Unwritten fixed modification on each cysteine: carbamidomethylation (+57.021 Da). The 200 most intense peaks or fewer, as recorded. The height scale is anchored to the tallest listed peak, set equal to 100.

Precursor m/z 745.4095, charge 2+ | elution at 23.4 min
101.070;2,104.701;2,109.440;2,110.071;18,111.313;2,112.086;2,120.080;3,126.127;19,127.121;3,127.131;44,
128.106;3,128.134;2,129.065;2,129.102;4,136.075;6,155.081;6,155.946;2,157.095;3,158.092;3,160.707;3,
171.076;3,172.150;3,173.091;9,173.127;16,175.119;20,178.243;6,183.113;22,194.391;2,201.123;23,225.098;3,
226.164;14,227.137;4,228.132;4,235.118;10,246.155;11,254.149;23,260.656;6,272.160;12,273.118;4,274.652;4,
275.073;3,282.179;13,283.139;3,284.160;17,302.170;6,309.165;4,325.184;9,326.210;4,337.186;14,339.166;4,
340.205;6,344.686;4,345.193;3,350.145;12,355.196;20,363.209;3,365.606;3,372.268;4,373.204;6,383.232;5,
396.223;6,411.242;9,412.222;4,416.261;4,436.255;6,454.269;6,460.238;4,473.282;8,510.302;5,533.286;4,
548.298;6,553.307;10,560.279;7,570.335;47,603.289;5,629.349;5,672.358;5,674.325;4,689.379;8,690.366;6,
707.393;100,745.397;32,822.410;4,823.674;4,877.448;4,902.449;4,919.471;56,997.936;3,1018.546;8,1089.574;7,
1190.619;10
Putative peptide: VTVTAVPDHPGVAAR
Assignment confidence: 99%
Chemical formula: C65H108N20O20
Theoretical neutral mass: 1488.8049 Da
Explained intensity: 62%
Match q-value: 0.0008
From protein: Aspartokinase (KCV87_19440, A0AA45L1U0)
Organism: Actinosynnema pretiosum
Stretches of unproven order: V1-T2, V12-A13
Annotated peaks: 175.12 y1+, 246.16 y2+, 416.26 y4+, 473.28 y5+, 570.34 y6+, 707.39 y7+, 822.41 y8+, 919.47 y9+, 460.24 y9++, 1018.55 y10+, 1089.57 y11+, 1190.62 y12+, 201.12 b2+, 158.09 y1-NH3+, 553.31 y6-NH3+, 690.37 y7-NH3+, 902.45 y9-NH3+, 183.11 b2-H2O+, 282.18 b3-H2O+, 383.23 b4-H2O+, 454.27 b5-H2O+, 173.13 a2+, 129.10 int(GV-CO), 155.08 int(PG), 157.10 int(GV), 173.09 int(TA), 228.13 int(GVA), 235.12 int(HP), 254.15 int(PGV), 272.16 int(VTA), 284.16 int(TVT-H2O), 302.17 int(TVT), 325.18 int(PGVA), 350.15 int(PDH), 373.20 int(TVTA), 396.22 int(PGVAA), 603.29 int(PDHPGV), 110.07 imm H, 112.09 imm R-NH3

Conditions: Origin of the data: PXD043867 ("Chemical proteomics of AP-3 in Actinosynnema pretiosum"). The sample under study is from Actinosynnema pretiosum. Sample details: strain: ATCC 31280; material: mycelium cell lysate; genotype: wild type; extract: photoaffinity probe pull-down, streptavidin enrichment; tmt mix: dead-YNE control probe (126) and QG-YNE AP-3 probe (127). The enzyme used for digestion was trypsin. The mass spectrometer used was Orbitrap Fusion Lumos, with HCD as the fragmentation method.